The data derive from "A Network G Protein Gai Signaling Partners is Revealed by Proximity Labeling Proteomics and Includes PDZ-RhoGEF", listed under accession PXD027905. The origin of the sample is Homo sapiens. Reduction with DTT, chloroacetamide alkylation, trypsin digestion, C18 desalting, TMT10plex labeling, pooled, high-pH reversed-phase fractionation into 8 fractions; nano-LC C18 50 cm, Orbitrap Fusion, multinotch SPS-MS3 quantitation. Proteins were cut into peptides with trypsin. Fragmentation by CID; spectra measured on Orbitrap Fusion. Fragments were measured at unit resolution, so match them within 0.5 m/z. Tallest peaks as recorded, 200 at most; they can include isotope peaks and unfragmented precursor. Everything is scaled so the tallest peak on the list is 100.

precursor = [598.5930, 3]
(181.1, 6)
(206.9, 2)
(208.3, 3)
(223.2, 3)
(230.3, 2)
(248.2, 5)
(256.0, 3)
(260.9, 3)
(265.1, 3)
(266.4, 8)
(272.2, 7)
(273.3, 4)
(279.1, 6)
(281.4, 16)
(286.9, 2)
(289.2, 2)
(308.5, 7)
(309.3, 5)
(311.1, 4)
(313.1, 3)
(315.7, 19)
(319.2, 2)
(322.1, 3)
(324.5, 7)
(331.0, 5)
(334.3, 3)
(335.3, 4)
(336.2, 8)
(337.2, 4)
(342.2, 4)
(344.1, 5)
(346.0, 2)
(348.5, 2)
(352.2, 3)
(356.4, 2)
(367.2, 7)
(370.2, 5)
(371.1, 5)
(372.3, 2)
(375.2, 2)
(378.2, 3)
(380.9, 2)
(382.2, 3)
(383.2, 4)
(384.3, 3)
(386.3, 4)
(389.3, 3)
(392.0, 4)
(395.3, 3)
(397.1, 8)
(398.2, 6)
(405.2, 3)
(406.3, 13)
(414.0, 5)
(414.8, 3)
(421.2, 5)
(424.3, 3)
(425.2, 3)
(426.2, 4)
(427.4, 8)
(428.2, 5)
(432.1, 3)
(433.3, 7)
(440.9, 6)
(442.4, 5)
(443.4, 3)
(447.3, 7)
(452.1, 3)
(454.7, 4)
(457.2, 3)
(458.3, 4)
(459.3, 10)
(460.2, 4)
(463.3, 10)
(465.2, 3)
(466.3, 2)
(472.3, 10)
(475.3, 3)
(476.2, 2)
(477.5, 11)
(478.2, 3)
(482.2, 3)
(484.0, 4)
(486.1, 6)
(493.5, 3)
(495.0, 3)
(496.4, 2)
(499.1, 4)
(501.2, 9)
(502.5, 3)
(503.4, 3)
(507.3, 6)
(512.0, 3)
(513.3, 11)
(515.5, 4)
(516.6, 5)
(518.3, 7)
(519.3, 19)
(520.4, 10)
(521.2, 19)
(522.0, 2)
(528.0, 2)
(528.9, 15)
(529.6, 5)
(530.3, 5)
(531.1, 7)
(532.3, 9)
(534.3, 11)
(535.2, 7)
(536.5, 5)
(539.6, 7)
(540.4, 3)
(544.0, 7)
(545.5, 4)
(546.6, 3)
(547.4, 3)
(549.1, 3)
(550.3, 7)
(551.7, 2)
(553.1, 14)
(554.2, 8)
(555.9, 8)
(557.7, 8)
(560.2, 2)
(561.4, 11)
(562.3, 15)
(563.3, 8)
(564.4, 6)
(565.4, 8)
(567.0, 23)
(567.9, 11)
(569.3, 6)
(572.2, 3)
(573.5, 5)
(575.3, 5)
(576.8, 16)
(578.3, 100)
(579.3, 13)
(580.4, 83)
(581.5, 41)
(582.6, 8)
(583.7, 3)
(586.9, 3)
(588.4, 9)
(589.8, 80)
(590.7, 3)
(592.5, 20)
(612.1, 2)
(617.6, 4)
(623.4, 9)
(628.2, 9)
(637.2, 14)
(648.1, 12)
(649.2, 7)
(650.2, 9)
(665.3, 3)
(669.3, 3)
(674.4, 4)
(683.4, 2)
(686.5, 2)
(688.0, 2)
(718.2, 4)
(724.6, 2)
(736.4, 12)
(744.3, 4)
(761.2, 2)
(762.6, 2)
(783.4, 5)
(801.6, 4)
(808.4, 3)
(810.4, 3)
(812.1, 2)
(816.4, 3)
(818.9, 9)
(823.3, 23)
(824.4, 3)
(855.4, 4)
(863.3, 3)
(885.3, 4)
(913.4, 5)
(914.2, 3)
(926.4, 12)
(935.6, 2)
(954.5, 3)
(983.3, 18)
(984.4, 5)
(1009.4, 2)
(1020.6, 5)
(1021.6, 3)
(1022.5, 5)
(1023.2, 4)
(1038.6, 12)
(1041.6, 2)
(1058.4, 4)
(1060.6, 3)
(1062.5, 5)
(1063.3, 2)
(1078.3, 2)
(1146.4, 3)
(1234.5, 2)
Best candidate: (tmt)-HGHSYC(cam)SSQGC(cam)ER
Assignment confidence: 99%
Also possible: n/a
Monoisotopic mass: 1792.7572 Da | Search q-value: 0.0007 | Measured neutral mass: 1792.757 Da | Order not fixed by the main ion series: S8-Q9, G10-R13
Labelled peaks:
y7: 823.3
precursor-H2O(3+): 592.5
y4: 521.2
y8: 983.3
b3(2+): 281.4
b9(2+): 637.2
b2-H2O or b5(2+): 406.3
y6: 736.4
b3: 561.4
b1: 367.2
y8 13C: 984.4
b7: 1058.4
y7 13C: 824.4
y9: 1146.4
b2: 424.3
y4 13C: 522.0